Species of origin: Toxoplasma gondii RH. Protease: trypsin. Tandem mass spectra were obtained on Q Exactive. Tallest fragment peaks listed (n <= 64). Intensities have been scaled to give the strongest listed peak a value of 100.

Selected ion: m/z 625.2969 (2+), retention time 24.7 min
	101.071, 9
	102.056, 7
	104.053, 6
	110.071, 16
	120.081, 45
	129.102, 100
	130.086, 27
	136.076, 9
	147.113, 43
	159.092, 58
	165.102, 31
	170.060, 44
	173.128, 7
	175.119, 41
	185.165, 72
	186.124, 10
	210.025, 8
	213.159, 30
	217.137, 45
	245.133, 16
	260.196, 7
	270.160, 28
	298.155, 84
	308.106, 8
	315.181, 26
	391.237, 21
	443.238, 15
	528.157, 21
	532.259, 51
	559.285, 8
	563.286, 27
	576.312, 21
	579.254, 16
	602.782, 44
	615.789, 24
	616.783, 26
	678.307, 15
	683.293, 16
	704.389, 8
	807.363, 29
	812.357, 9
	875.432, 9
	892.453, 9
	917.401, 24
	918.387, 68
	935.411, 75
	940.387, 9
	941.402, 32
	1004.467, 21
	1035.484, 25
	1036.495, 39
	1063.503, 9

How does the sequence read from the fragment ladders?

The neutral mass is 1248.579 Da for the 2+ precursor at m/z 625.2969.

With water plus a proton (19.018) as the starting point, the y ladder from the C-terminus reads:
y1 147.113: +128.095 = K
y2 260.196: +113.083 = L/I
y3 391.237: +131.041 = M
y5 563.286: +172.049 = a mass that would fit D + G
y6 678.307: +115.021 = D
y7 807.363: +129.056 = E
y8 935.411: +128.048 = Q
y9 1063.503: +128.092 = K
Delta (MH+ - last y): 186.08 = W

b ladder, starting at 1.007 for a proton, read from the N-terminus:
b2 315.181: +314.174 = a mass that would fit K + W
b3 443.238: +128.057 = Q

Sequence with mass gaps: WKQED[gap 172.049]MLK. Leu and Ile weigh the same, so both are written L.

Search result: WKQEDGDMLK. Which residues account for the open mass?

172.049: GD, 172.048 by calculation
Whole peptide: calculated 1248.581 Da, measured 1248.579.

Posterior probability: 99%
Fragment matches:
ion	m/z
y1-H2O	129.102
b2-NH3	298.155
y8	935.411
y8-NH3	918.387
immonium W	159.092
y9 2+	532.259
int ML-CO	217.137
y1	147.113
y7	807.363
y5	563.286
y1-NH3	130.086
b2	315.181
prec-NH3 2+	616.783
y8-H2O	917.401
y3	391.237
int ML	245.133
b3	443.238
y6	678.307
immonium Q	101.071
y9	1063.503
y2	260.196
immonium E	102.056
immonium M	104.053